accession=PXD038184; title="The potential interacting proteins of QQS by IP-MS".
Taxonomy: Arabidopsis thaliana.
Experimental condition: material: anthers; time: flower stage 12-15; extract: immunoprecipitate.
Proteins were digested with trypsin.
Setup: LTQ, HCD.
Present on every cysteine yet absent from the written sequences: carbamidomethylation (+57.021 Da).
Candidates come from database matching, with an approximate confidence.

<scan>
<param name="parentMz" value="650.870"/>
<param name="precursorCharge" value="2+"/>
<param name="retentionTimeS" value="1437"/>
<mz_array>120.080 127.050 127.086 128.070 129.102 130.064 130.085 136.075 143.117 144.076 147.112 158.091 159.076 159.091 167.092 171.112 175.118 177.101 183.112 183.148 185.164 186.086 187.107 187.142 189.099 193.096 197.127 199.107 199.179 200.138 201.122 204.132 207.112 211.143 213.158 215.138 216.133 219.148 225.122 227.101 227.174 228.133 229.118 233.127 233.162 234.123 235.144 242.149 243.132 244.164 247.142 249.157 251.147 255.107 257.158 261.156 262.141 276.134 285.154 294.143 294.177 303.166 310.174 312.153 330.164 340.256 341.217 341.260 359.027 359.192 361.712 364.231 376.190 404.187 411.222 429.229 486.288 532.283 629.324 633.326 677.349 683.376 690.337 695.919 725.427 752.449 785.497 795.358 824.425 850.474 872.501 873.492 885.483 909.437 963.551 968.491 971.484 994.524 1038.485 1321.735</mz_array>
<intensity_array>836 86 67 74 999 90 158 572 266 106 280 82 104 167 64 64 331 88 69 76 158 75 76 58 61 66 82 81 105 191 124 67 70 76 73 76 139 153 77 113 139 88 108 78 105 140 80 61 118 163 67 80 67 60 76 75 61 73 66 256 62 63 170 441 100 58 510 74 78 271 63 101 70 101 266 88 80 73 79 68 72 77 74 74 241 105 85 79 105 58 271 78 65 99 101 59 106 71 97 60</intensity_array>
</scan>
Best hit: [+27.9949]-LTSVFGGAAKPPK - very likely
Modifications: formylation on the N-terminus
Chemical formula: C60H97N15O17
Calculated mass: 1299.7187 Da
Intensity explained: 37%
Source protein: Phosphoribulokinase, chloroplastic (At1g32060, P25697)
Measured neutral mass: 1299.725 Da
Residues the ladder does not order: L1-T2, A8-K10
Labelled peaks: 147.112 [y1] | 244.164 [y2] | 341.217 [y3] | 725.427 [y8] | 872.501 [y9] | 486.288 [y10²⁺] | 243.132 [b2] | 330.164 [b3] | 429.229 [b4] | 633.326 [b6] | 690.337 [b7] | 129.102 [y1-H2O] | 130.085 [y1-NH3] | 225.122 [b2-H2O] | 312.153 [b3-H2O] | 411.222 [b4-H2O] | 215.138 [a2] | 186.086 [internal GGA] | 120.080 [immonium F]